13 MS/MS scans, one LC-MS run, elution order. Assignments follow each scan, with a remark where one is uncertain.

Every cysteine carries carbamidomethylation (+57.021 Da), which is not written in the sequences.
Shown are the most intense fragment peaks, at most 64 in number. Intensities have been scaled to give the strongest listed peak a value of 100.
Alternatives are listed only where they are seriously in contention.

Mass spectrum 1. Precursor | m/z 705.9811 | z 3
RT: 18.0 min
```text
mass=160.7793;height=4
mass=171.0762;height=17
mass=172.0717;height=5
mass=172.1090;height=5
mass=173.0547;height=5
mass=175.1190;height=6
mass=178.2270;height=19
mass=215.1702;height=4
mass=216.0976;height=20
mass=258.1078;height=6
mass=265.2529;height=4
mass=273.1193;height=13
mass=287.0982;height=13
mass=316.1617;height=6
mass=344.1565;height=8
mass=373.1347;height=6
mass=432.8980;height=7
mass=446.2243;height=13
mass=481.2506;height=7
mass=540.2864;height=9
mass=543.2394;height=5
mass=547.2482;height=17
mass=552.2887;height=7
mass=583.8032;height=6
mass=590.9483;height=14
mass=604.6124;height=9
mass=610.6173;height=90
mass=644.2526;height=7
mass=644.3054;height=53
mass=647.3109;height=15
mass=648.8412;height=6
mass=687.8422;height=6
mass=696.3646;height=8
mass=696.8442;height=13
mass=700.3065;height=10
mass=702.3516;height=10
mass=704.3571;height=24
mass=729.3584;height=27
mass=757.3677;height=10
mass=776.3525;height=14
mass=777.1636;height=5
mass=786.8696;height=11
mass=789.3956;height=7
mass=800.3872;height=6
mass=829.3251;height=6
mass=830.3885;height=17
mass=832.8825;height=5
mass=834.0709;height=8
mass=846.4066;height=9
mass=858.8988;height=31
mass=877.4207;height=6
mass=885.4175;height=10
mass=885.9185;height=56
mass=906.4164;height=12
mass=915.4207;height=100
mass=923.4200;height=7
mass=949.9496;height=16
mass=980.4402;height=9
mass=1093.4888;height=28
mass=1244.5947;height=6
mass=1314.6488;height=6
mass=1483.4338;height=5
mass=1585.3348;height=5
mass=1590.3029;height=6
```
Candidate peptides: {"DGNP(ox)GSDGLP(ox)GRDGSP(ox)GGKGDR": "75%"}
Neutral mass: 2114.921 Da
Peak labels: y1 (175.1190) | y7 (702.3516) | y9 (846.4066) | y13^2 (644.3054) | y15^2 (729.3584) | y16^2 (786.8696) | y17^2 (830.3885) | y18^2 (858.8988) | y19^2 (915.4207) | y19^3 (610.6173) | b2 (173.0547) | b3 (287.0982) | b9 (829.3251) | y2-NH3 (273.1193) | y19-H2O^2 (906.4164) | p-NH3^3 (700.3065) | P(ox)GS internal (258.1078) | P(ox)GSD internal (373.1347) | P(ox)GSDGL internal (543.2394)

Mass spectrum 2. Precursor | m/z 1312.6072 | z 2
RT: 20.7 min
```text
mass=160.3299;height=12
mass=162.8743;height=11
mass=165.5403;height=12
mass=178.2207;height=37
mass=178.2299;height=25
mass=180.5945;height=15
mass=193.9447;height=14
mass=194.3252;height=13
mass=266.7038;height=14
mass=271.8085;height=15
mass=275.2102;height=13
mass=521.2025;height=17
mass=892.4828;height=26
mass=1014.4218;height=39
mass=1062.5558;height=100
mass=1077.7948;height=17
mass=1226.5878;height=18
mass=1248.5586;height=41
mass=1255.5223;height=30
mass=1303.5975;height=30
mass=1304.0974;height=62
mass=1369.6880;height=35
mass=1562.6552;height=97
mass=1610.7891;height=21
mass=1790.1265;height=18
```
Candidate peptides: {"GDRGENGSP(ox)GAP(ox)GAP(ox)GHP(ox)GPP(ox)GPVGPAGK": "30%"}
Neutral mass: 2623.200 Da
Peak labels: y10 (892.4828) | y12 (1062.5558) | y15 (1369.6880) | y18 (1610.7891) | y27^2 (1226.5878) | b11 (1014.4218) | b14 (1255.5223) | b17 (1562.6552) | p-H2O^2 (1303.5975) | p-NH3^2 (1304.0974)

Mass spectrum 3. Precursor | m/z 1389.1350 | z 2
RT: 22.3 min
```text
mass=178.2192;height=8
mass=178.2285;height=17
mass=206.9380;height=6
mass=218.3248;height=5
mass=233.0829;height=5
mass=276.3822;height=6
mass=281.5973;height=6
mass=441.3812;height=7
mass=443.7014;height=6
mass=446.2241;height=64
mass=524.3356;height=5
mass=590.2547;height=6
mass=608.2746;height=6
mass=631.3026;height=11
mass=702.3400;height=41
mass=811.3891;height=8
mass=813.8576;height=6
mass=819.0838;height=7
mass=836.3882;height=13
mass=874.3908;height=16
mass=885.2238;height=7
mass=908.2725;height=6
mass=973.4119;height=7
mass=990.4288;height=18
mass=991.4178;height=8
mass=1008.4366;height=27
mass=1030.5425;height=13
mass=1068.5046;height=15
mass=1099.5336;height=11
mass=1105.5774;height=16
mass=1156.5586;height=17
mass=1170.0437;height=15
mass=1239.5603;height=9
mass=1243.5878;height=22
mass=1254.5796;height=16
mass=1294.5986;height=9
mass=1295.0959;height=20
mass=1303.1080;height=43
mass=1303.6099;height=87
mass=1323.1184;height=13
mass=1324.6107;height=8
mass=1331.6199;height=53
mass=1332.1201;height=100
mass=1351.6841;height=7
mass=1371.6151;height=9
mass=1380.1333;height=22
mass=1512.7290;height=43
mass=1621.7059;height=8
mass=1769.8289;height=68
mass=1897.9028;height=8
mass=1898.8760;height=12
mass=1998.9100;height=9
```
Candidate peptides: {"DGPP(ox)GPAGNTGAP(ox)GSP(ox)GVSGPKGDAGQP(ox)GEK": "35%"}
Neutral mass: 2776.255 Da
Peak labels: y4 (446.2241) | y6 (631.3026) | y7 (702.3400) | y9 (874.3908) | y11 (1099.5336) | y12 (1156.5586) | y13 (1243.5878) | y16 (1512.7290) | y19 (1769.8289) | y21 (1897.9028) | y28^2 (1254.5796) | y29^2 (1303.1080) | y30^2 (1331.6199) | b12 (1008.4366) | b19 (1621.7059) | y29-NH3^2 (1294.5986) | b7-H2O (590.2547) | b12-H2O (990.4288) | b12-NH3 (991.4178) | p-H2O^2 (1380.1333) | y29-NH3^2 isotope (1295.0959) | y29^2 isotope (1303.6099) | y30^2 isotope (1332.1201)

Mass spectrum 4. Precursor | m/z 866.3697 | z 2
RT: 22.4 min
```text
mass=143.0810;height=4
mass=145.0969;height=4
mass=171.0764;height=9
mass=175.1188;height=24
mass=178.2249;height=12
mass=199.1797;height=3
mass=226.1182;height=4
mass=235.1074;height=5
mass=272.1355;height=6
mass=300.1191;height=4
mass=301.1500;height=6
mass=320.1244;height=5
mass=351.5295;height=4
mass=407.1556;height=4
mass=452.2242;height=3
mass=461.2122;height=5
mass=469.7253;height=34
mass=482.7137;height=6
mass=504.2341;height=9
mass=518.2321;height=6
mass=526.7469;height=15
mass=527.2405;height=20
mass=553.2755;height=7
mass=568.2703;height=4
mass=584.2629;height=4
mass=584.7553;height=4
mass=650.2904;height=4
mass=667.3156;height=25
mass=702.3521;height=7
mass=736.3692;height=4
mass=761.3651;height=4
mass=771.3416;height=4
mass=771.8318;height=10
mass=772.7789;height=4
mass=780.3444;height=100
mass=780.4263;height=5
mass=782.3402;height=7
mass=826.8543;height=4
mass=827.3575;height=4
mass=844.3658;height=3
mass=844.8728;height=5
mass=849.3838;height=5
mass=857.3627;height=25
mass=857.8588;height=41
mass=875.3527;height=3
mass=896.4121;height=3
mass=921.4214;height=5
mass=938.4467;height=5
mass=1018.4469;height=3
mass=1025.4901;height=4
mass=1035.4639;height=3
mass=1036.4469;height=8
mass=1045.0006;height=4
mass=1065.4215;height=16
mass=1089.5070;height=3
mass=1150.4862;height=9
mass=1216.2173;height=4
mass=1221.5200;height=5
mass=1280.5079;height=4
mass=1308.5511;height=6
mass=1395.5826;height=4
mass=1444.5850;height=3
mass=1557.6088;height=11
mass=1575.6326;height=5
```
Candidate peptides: {"GDFSSANN(deam)RDNTYNR": "95%", "GDFSSAN(deam)NRDNTYNR": "5%"}
Localization is not certain.
Precursor error: +0.2 ppm | Intensity explained: 71% | Neutral mass: 1730.725 Da | Stretches of unproven order: G1-D2, S5-A6, Y13-N14
Peak labels (best match): y1 (175.1188) | y3 (452.2242) | y4 (553.2755) | y5 (667.3156) | y6 (782.3402) | y7 (938.4467) | y7^2 (469.7253) | y8^2 (527.2405) | y9^2 (584.2629) | y13^2 (780.3444) | b3 (320.1244) | b4 (407.1556) | b10 (1065.4215) | b12 (1280.5079) | b14 (1557.6088) | y2-NH3 (272.1355) | y5-NH3 (650.2904) | y7-NH3 (921.4214) | y7-NH3^2 (461.2122) | y8-H2O (1035.4639) | y8-NH3 (1036.4469) | y8-H2O^2 (518.2321) | y9-NH3 (1150.4862) | y10-NH3 (1221.5200) | y11-NH3 (1308.5511) | y12-NH3 (1395.5826) | y13-H2O^2 (771.3416) | y13-NH3^2 (771.8318) | p-H2O^2 (857.3627) | p-NH3^2 (857.8588) | FS internal (235.1074)

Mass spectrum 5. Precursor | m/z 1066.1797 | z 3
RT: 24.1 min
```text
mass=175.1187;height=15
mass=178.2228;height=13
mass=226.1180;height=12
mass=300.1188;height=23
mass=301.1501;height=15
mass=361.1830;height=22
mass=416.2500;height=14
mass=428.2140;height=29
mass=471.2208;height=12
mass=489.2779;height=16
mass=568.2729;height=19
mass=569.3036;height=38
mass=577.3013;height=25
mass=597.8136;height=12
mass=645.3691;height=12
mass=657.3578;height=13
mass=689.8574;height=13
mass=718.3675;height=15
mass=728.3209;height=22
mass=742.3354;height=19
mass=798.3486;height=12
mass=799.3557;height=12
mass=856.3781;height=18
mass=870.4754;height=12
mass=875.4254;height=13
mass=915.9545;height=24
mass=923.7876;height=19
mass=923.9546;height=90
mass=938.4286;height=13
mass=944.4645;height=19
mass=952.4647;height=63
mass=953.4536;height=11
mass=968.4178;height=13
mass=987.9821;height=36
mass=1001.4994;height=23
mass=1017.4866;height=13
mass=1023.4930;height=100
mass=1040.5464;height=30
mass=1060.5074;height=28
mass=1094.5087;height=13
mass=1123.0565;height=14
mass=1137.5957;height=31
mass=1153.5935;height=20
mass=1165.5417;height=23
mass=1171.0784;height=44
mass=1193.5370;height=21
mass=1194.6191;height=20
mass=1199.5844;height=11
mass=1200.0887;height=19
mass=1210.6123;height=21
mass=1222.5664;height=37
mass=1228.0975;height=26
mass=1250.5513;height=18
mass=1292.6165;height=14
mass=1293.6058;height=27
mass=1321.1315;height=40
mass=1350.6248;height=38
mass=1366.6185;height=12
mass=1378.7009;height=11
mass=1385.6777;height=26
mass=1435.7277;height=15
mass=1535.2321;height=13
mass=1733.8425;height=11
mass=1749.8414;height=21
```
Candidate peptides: {"GAP(ox)GEKGEGGPP(ox)GVAGPP(ox)GGSGP(ox)AGPP(ox)GPQGVKGER": "55%", "GAP(ox)GEKGEGGPP(ox)GVAGPP(ox)GGSGPAGP(ox)P(ox)GPQGVKGER": "5%"}
Localization is not certain.
Neutral mass: 3195.517 Da
Peak labels (best match): y1 (175.1187) | y3 (361.1830) | y4 (489.2779) | y6 (645.3691) | y8 (870.4754) | y10 (1040.5464) | y11 (1137.5957) | y11^2 (569.3036) | y12 (1194.6191) | y12^2 (597.8136) | y14 (1378.7009) | y14^2 (689.8574) | y15 (1435.7277) | y15^2 (718.3675) | y19 (1749.8414) | y19^2 (875.4254) | y20^2 (923.9546) | y21^2 (952.4647) | y22^2 (987.9821) | y26^2 (1171.0784) | y27^2 (1199.5844) | y28^2 (1228.0975) | y29^2 (1292.6165) | y30^2 (1321.1315) | y34^3 (1023.4930) | b8 (742.3354) | b9 (799.3557) | b10 (856.3781) | b14 (1222.5664) | b15 (1293.6058) | b16 (1350.6248) | p-NH3^3 (1060.5074) | PQ internal (226.1180) | P(ox)GE internal (300.1188) | P(ox)GEK internal (428.2140) | y27^2 isotope (1200.0887)

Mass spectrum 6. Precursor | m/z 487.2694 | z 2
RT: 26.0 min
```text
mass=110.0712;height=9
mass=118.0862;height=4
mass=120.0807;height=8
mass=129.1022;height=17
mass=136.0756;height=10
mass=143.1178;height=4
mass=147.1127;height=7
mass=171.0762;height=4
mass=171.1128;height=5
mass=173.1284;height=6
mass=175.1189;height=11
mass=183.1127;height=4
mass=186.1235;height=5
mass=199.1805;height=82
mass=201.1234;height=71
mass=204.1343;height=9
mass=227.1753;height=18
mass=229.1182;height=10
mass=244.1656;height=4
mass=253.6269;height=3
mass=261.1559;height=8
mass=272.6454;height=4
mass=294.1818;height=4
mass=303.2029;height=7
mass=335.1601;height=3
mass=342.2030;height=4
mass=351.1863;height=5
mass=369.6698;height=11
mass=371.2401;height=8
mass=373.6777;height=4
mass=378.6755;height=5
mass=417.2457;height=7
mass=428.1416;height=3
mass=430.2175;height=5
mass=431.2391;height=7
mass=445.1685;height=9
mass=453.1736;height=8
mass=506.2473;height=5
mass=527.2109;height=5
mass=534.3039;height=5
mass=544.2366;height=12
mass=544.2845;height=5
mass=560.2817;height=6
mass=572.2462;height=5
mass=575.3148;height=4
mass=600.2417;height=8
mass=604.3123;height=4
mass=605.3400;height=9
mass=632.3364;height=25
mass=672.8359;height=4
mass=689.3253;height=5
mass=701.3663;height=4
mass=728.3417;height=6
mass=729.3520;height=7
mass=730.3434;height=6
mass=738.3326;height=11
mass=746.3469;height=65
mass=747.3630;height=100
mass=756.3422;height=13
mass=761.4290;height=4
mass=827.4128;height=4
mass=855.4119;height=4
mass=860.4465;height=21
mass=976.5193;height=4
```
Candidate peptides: {"LLDGSANVGK": "99%"}
Precursor error: +0.2 ppm | Intensity explained: 53% | Neutral mass: 972.524 Da | Stretches of unproven order: S5-A6
Peak labels: y1 (147.1127) | y2 (204.1343) | y3 (303.2029) | y4 (417.2457) | y6 (575.3148) | y7 (632.3364) | y8 (747.3630) | y9 (860.4465) | b2 (227.1753) | b3 (342.2030) | y1-H2O (129.1022) | y2-H2O (186.1235) | y8-H2O (729.3520) | y8-NH3 (730.3434) | a2 (199.1805) | LD-CO internal (201.1234) | LD internal (229.1182)

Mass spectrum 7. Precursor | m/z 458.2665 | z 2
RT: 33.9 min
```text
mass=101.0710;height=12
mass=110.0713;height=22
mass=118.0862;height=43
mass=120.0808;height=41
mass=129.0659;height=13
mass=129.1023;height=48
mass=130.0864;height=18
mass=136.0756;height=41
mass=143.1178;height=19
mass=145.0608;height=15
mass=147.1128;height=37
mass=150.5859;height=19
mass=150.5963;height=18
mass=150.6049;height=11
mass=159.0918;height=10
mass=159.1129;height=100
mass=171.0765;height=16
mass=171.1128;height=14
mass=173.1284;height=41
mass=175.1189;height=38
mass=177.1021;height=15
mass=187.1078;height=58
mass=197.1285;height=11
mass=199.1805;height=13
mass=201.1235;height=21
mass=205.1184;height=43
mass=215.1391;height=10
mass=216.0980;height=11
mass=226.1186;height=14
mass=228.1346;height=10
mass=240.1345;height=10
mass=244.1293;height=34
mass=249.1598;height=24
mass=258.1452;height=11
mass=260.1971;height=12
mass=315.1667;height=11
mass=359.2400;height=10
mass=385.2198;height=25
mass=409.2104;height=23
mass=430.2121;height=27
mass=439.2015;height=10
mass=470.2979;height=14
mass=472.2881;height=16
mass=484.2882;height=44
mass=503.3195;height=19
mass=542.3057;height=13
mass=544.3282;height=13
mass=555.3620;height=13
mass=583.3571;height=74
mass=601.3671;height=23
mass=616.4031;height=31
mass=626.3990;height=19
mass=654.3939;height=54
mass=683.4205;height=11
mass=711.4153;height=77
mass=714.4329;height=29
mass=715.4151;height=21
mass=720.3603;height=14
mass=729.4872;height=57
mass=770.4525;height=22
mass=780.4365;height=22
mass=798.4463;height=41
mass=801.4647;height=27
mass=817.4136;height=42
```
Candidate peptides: {"RLDVVAGSV": "99%"}
Precursor error: -0.1 ppm | Intensity explained: 37% | Neutral mass: 914.518 Da | Stretches of unproven order: R1-D3
Peak labels: y1 (118.0862) | y2 (205.1184) | b3 (385.2198) | b4 (484.2882) | b5 (583.3571) | b6 (654.3939) | b7 (711.4153) | b8 (798.4463) | y2-H2O (187.1078) | y3-H2O (244.1293) | y4-H2O (315.1667) | b8-H2O (780.4365) | a5 (555.3620) | a6 (626.3990) | a7 (683.4205) | a8 (770.4525) | AGS internal (216.0980) | VAG internal (228.1346)

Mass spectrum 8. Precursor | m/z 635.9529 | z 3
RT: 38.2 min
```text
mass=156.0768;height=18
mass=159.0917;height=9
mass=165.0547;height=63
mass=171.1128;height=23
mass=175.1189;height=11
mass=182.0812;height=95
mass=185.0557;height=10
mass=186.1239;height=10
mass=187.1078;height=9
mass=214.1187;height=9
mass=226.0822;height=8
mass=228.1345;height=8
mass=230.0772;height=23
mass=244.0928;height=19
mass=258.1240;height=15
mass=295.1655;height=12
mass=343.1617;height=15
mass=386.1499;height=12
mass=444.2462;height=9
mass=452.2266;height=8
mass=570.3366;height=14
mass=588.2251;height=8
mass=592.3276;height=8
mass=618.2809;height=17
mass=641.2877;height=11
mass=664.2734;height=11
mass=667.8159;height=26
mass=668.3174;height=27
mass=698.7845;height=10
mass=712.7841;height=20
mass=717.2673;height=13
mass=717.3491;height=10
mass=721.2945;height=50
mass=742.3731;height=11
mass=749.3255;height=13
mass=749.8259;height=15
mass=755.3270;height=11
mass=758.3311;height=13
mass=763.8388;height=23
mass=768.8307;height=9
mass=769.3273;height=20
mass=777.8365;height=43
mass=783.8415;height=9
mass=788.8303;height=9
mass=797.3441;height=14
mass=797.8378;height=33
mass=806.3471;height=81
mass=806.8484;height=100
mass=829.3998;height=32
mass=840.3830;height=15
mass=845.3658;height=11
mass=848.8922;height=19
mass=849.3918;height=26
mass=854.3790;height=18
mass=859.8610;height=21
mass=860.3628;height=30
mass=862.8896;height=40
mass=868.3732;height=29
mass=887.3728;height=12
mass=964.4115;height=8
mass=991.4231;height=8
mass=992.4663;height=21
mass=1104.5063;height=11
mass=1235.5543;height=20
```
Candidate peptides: {"DNENVVNEYSSELEKH": "90%"}
Precursor error: -1.0 ppm | Intensity explained: 15% | Neutral mass: 1904.837 Da | Stretches of unproven order: D1-N2, E3-N4, N7-E8, S11-K15
Peak labels: y1 (156.0768) | y6 (742.3731) | y7 (829.3998) | y8 (992.4663) | y10 (1235.5543) | y10^2 (618.2809) | y11^2 (667.8159) | y12^2 (717.3491) | b2 (230.0772) | y11^2 isotope (668.3174)

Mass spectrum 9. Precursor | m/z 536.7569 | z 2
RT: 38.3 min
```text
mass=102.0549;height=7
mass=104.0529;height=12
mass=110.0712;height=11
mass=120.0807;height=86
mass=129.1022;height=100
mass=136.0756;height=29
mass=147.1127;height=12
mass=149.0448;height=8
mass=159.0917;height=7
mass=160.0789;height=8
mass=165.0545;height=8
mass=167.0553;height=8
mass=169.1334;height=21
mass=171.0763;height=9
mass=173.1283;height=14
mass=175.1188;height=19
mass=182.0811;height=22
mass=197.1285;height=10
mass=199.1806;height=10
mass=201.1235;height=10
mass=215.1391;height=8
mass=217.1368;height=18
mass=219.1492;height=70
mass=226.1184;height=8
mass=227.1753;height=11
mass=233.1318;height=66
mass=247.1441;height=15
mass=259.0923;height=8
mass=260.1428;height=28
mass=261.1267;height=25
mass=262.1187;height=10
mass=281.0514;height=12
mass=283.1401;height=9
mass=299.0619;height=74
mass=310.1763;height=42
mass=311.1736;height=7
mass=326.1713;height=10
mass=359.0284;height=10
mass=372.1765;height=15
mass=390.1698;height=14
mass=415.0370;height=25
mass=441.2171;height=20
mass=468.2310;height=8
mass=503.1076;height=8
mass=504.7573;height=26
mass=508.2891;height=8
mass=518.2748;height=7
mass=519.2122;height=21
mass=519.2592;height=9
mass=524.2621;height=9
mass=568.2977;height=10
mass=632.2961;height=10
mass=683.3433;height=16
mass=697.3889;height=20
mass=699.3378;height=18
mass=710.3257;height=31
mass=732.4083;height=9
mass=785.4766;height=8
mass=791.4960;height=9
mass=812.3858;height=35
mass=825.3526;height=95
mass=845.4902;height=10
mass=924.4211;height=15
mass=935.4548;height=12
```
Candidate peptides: {"M(ox)LEEIMKY": "99%"}
Precursor error: +1.1 ppm | Intensity explained: 31% | Neutral mass: 1071.499 Da | Stretches of unproven order: M1-L2
Peak labels: y1 (182.0811) | y2 (310.1763) | y3 (441.2171) | y5 (683.3433) | y6 (812.3858) | b2 (261.1267) | b3 (390.1698) | b4 (519.2122) | b5 (632.2961) | b2-CH4SO (197.1285) | b3-CH4SO (326.1713) | b5-CH4SO (568.2977) | b6-CH4SO (699.3378) | a2 (233.1318) | p-CH4SO^2 (504.7573) | LEE internal (372.1765) | Imm-E (102.0549) | Imm-M (104.0529) | Imm-Y (136.0756)

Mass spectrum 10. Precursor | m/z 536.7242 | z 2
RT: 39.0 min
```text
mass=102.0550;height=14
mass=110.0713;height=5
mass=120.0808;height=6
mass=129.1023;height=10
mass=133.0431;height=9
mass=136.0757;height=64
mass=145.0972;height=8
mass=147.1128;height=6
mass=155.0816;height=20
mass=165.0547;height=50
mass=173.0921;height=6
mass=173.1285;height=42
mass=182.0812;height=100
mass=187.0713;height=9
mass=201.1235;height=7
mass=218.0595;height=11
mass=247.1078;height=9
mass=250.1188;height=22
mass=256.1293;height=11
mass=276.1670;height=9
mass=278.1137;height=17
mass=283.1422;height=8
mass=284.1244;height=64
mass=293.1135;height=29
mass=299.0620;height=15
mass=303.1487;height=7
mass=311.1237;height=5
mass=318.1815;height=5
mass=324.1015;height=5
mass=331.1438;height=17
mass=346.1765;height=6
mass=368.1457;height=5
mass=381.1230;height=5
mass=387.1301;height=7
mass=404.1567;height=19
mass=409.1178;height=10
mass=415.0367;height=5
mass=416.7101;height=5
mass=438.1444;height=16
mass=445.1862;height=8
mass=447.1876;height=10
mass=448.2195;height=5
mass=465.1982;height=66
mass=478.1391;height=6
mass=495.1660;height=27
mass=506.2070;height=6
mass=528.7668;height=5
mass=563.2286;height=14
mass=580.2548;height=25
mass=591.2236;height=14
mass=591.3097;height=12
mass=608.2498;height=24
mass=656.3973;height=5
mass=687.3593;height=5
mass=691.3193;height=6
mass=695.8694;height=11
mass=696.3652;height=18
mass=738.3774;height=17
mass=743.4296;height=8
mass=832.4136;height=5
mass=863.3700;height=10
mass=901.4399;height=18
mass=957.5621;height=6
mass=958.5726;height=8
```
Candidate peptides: {"NYCGLPGEY": "99%"}
Precursor error: +0.7 ppm | Intensity explained: 58% | Neutral mass: 1071.434 Da | Stretches of unproven order: N1-Y2
Peak labels: y1 (182.0812) | y2 (311.1237) | y3 (368.1457) | y4 (465.1982) | b2 (278.1137) | b3 (438.1444) | b4 (495.1660) | b5 (608.2498) | y2-H2O (293.1135) | y4-H2O (447.1876) | b4-NH3 (478.1391) | b5-NH3 (591.2236) | a2 (250.1188) | a5 (580.2548) | PG internal (155.0816) | GE internal (187.0713) | CG internal (218.0595) | PGE internal (284.1244) | YC internal (324.1015) | CGL internal (331.1438) | YCG internal (381.1230) | Imm-E (102.0550) | Imm-C(cam) (133.0431) | Imm-Y (136.0757)

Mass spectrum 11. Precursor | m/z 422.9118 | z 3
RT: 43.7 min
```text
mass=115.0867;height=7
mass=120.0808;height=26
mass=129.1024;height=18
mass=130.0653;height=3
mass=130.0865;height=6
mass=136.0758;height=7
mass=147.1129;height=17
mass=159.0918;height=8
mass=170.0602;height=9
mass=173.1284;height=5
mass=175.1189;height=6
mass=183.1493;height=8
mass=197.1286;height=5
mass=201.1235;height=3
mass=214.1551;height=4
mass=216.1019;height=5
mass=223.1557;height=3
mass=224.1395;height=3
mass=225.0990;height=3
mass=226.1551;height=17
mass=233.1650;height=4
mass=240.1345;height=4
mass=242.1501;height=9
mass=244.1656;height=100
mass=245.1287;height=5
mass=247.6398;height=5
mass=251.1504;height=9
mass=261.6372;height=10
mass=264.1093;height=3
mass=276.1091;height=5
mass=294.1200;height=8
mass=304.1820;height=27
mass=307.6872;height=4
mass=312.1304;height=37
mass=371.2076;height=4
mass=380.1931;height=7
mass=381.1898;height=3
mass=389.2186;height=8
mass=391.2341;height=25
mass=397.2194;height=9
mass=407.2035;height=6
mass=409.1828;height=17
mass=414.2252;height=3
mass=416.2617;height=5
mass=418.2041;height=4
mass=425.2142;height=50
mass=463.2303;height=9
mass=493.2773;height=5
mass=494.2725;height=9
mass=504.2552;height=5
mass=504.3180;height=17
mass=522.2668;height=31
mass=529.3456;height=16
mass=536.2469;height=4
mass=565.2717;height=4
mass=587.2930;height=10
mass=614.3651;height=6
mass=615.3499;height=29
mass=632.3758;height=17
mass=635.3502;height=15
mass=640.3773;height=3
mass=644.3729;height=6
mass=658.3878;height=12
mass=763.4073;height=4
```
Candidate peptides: {"SSHLPIQLFPK": "99%"}
Precursor error: +0.3 ppm | Intensity explained: 67% | Neutral mass: 1265.714 Da | Stretches of unproven order: S1-H3
Peak labels: y1 (147.1129) | y2 (244.1656) | y3 (391.2341) | y4 (504.3180) | y5 (632.3758) | b3 (312.1304) | b4 (425.2142) | b5 (522.2668) | b5^2 (261.6372) | b6 (635.3502) | b7 (763.4073) | y1-H2O (129.1024) | y1-NH3 (130.0865) | y2-H2O (226.1551) | y5-NH3 (615.3499) | b3-H2O (294.1200) | b4-H2O (407.2035) | b5-H2O (504.2552) | a4 (397.2194) | a5 (494.2725) | IQ-CO internal (214.1551) | HL-CO internal (223.1557) | SH internal (225.0990) | IQ internal (242.1501) | FP internal (245.1287) | HL internal (251.1504) | QLF internal (389.2186) | Imm-F (120.0808)

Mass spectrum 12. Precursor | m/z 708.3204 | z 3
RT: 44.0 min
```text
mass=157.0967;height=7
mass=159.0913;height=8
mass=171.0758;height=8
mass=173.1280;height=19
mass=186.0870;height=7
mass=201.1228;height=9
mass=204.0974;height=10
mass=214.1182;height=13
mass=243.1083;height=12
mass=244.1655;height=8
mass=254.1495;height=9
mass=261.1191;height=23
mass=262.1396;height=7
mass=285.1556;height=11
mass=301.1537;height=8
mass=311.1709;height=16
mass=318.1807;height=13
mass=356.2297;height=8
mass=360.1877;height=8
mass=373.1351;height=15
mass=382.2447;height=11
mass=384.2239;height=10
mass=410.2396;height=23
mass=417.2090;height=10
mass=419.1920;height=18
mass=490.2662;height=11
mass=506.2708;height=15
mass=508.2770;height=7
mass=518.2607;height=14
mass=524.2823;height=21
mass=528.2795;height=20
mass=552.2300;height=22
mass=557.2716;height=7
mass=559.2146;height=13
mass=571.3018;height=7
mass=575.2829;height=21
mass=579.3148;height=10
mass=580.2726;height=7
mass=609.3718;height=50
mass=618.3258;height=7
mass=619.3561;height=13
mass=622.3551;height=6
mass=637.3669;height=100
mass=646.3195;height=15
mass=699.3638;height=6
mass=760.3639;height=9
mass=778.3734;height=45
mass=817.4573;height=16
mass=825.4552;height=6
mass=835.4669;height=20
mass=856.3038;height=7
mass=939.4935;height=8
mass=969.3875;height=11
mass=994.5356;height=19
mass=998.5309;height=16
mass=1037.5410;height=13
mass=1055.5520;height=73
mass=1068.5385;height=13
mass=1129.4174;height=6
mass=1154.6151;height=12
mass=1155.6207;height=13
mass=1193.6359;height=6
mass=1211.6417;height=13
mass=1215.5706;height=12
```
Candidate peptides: {"GW(diox)GPHCEICPFQGTVAFK": "35%"}
Neutral mass: 2121.939 Da
Peak labels: y6 (622.3551) | y9 (994.5356) | b7 (856.3038) | b8 (969.3875) | b9 (1129.4174) | Imm-W (159.0913)

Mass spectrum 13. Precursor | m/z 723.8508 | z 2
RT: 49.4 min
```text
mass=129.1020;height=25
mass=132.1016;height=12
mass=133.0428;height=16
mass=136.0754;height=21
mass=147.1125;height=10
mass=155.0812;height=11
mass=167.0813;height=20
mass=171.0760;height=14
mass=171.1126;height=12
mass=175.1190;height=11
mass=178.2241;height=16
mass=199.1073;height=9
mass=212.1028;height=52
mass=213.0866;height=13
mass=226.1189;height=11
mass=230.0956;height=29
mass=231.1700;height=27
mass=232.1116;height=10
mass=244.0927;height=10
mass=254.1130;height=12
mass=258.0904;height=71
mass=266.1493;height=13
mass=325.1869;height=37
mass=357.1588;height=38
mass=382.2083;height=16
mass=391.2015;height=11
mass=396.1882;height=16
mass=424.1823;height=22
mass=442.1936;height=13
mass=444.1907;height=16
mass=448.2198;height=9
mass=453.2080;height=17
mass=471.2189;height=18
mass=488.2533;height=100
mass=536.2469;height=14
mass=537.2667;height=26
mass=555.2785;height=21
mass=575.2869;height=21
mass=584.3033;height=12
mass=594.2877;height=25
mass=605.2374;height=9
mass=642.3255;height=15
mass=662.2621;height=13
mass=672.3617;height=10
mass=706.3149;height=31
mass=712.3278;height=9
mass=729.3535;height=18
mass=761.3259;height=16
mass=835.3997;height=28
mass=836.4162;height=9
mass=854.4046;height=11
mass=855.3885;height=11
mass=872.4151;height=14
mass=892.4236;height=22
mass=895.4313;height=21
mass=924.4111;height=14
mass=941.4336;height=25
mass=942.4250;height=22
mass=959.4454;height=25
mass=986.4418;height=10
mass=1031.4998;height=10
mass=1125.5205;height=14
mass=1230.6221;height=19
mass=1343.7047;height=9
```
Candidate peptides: {"ETPNLGPYSPCVL": "99%"}
Precursor error: +0.7 ppm | Intensity explained: 50% | Neutral mass: 1445.687 Da | Stretches of unproven order: E1-N4, P7-Y8
Peak labels: y1 (132.1016) | y2 (231.1700) | y3 (391.2015) | y4 (488.2533) | y5 (575.2869) | y7 (835.3997) | y8 (892.4236) | b4 (442.1936) | b5 (555.2785) | b8 (872.4151) | b9 (959.4454) | b2-H2O (213.0866) | b4-H2O (424.1823) | b5-H2O (537.2667) | b6-H2O (594.2877) | b8-H2O (854.4046) | b8-NH3 (855.3885) | b9-H2O (941.4336) | b9-NH3 (942.4250) | PNL internal (325.1869) | PCV internal (357.1588) | PNLG internal (382.2083) | SPCV internal (444.1907) | PYSPC internal (605.2374) | PNLGPY internal (642.3255) | Imm-C(cam) (133.0428) | Imm-Y (136.0754)

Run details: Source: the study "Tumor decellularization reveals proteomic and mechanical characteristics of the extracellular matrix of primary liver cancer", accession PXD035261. Material from Homo sapiens was analysed. Cleavage enzyme: trypsin. Instrument: Orbitrap Fusion Lumos; fragmentation: HCD.